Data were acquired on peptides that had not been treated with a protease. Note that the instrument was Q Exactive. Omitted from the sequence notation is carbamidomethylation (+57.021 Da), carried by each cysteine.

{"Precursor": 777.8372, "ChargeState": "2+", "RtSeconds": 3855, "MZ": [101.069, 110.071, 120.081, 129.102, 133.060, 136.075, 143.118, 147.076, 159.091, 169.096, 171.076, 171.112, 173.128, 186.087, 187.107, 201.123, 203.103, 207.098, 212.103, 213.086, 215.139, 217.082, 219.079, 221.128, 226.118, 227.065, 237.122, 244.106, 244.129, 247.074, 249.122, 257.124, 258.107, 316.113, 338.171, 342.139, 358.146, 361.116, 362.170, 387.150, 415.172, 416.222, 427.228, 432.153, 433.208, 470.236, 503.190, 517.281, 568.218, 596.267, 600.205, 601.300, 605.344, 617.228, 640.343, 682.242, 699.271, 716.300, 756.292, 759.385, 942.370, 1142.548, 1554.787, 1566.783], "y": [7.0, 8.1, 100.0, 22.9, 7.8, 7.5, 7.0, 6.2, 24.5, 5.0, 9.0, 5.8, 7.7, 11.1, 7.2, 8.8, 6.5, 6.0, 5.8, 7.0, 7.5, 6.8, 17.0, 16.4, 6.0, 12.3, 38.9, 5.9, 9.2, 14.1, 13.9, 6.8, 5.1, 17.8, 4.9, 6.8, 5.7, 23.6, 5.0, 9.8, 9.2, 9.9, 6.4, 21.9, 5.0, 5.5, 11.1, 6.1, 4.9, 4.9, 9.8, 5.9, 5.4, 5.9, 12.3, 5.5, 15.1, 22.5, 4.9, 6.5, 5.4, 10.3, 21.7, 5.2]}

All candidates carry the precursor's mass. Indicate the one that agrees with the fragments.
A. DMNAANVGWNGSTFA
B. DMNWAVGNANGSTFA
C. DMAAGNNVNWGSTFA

A
Compare the matched b and y ions: 9 for A, 5 for B and 3 for C.

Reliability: 99%
Explained peaks: imm. F = 120.081, imm. W = 159.091, int(NA) = 186.087, a2 = 219.079, int(TF-CO) = 221.128, y2 = 237.122, int(GW) = 244.106, b2 = 247.074, int(TF) = 249.122, int(NAA) = 257.124, y3 = 338.171, int(GWN) = 358.146, b3 = 361.116, int(GWNG) = 415.172, b4 = 432.153, b5 = 503.190, y6 = 596.267, b6-NH3 = 600.205, b6 = 617.228, b7-NH3 = 699.271, b7 = 716.300, b8-NH3 = 756.292, b9-NH3 = 942.370